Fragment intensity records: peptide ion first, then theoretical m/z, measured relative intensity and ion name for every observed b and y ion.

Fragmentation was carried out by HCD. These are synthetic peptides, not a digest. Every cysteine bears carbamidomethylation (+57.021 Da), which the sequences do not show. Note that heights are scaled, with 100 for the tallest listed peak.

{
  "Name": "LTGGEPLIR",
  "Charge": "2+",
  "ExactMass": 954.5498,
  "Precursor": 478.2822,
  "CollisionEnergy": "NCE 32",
  "x": [175.119,215.139,249.674,288.203,329.182,421.740,498.340,627.382,684.404,741.425,842.473],
  "y": [11,21,3,3,1,3,41,3,12,100,39],
  "assignment": ["y1","b2","y4++","y2","b4","y8++","y4","y5","y6","y7","y8"]
}

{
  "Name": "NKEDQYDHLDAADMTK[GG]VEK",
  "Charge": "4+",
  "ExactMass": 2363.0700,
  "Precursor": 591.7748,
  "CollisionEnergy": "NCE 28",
  "x": [147.113,243.145,276.155,309.184,359.708,372.188,375.224,425.229,482.742,515.715,617.362,629.770,665.289,700.807,718.409,750.683,758.321,823.841,849.450,874.365,893.364,964.477],
  "y": [16,5,9,3,9,4,15,8,4,3,30,14,28,17,36,11,100,12,10,9,6,9],
  "assignment": ["y1","b2","y2","y4++","y5++","b3","y3","y6++","y7++","b8++","y4","b10++","b11++","b12++","y5","y18+++","b13++","b14++","y6","b15++","b7","y7"]
}

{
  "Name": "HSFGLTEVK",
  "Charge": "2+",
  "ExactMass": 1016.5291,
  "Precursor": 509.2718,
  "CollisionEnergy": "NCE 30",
  "x": [147.113,225.098,246.181,372.167,375.224,429.188,476.271,542.272,589.356,646.377,772.362,793.445,871.431,880.477],
  "y": [75,75,71,6,6,7,14,19,4,23,69,68,24,100],
  "assignment": ["y1","b2","y2","b3","y3","b4","y4","b5","y5","y6","b7","y7","b8","y8"]
}

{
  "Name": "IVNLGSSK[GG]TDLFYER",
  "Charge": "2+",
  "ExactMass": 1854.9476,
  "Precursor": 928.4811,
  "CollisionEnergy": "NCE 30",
  "x": [175.119,213.160,304.162,327.203,440.287,467.225,497.308,584.340,614.293,636.815,680.331,708.841,727.377,765.383,822.405,842.404,871.939,943.452,1129.585,1185.590,1272.622,1359.654,1416.675,1529.759,1643.802],
  "y": [17,39,14,100,9,30,5,3,30,5,7,17,31,28,34,20,20,49,3,21,28,29,88,14,11],
  "assignment": ["y1","b2","y2","b3","b4","y3","b5","b6","y4","y9++","y10++","y11++","y5","y12++","y13++","y6","y14++","y7","b10","y8","y9","y10","y11","y12","y13"]
}

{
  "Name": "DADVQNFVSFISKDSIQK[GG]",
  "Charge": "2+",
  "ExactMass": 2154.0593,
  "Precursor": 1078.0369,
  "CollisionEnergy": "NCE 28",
  "x": [187.071,261.156,302.098,389.214,401.167,502.298,529.225,589.330,643.268,704.357,756.906,790.337,813.928,827.391,832.452,877.957,889.405,919.484,927.491,947.963,976.437,985.005,1020.523,1032.568,1123.505,1179.637,1236.589,1266.669,1365.737,1512.806,1566.743,1626.849,1653.776,1754.907,1766.859,1894.918],
  "y": [4,67,49,51,26,8,14,12,18,12,2,49,3,2,19,15,24,71,10,3,7,6,4,38,6,31,11,100,49,21,8,23,6,7,16,9],
  "assignment": ["b2","y1","b3","y2","b4","y3","b5","y4","b6","y5","y12++","b7","y13++","b15++","y6","y14++","b8","y7","y15++","b17++","b9","y16++","y17++","y8","b10","y9","b11","y10","y11","y12","b14","y13","b15","y14","b16","b17"]
}

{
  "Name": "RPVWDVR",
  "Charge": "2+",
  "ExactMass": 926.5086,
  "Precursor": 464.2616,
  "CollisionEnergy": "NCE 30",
  "x": [175.119,274.187,386.211,539.309,575.294,654.336,753.404,771.415],
  "y": [8,100,1,1,1,78,2,8],
  "assignment": ["y1","y2","y6++","b4","y4","b5","b6","y6"]
}

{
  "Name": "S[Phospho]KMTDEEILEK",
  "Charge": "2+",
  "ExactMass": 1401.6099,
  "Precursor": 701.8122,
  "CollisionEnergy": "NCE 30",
  "x": [147.113,276.155,296.101,389.239,427.141,502.324,554.266,618.313,631.366,760.409,875.436,901.301,976.483,1014.385,1107.524],
  "y": [25,18,2,19,2,12,3,9,5,13,19,2,100,3,66],
  "assignment": ["y1","y2","b2","y3","b3","y4","y9++","y10++","y5","y6","y7","b7","y8","b8","y9"]
}